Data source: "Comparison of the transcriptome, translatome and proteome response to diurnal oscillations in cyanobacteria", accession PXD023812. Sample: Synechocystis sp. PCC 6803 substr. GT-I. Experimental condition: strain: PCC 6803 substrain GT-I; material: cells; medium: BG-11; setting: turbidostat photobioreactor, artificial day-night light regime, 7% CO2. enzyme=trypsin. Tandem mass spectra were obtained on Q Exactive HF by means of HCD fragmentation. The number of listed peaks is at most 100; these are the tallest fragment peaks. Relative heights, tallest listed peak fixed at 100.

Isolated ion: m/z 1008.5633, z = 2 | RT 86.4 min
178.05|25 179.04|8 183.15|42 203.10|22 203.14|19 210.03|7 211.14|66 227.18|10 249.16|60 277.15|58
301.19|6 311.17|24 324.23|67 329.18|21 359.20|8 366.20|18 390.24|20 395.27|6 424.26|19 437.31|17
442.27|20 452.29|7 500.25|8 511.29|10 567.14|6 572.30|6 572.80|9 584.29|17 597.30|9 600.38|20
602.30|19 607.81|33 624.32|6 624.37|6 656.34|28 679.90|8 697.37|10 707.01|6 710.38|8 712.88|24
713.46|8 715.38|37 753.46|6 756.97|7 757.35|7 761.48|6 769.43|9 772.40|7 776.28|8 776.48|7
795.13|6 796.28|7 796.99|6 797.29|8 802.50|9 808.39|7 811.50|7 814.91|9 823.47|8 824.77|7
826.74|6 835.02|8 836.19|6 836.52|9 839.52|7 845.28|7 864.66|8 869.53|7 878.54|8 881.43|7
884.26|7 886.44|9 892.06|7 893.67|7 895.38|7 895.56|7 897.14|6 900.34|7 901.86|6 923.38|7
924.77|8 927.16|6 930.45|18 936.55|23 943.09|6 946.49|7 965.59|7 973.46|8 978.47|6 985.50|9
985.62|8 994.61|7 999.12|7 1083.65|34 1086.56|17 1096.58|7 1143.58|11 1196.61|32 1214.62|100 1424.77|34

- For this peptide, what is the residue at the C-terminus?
  A, that is, alanine.

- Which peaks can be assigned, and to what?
  203.14 -> y2, 366.20 -> y3, 802.50 -> y7, 329.18 -> b4, 442.27 -> b5, 602.30 -> b6, 715.38 -> b7, 772.40 -> b8, 1086.56 -> b12, 1143.58 -> b13, 1214.62 -> b14, 1424.77 -> b16, 311.17 -> b4-H2O, 424.26 -> b5-H2O, 584.29 -> b6-H2O, 697.37 -> b7-H2O, 1196.61 -> b14-H2O, 301.19 -> a4, 324.23 -> PLL internal, 390.24 -> LLY internal, 395.27 -> APLL internal, 437.31 -> PLLL internal, 600.38 -> PLLLY internal, 713.46 -> PLLLYL internal

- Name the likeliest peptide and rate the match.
  1. AASVLC[Carbamidomethyl]IGSGGLGAPLLLYLA (prob. 99%)

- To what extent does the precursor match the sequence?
  From the calculated m/z, 1008.5635, an error of -0.2 ppm follows.

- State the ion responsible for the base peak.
  Peak m/z 1214.62 -> b14: the first 14 residues (AASVLCIGSGGLGA), charge 1+.

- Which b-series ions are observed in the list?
  b4, b5, b6, b7, b8, b12, b13, b14 and b16.

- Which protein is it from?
  Probable adenylyltransferase/sulfurtransferase MoeZ (moeB, P74344), residues 38 to 58.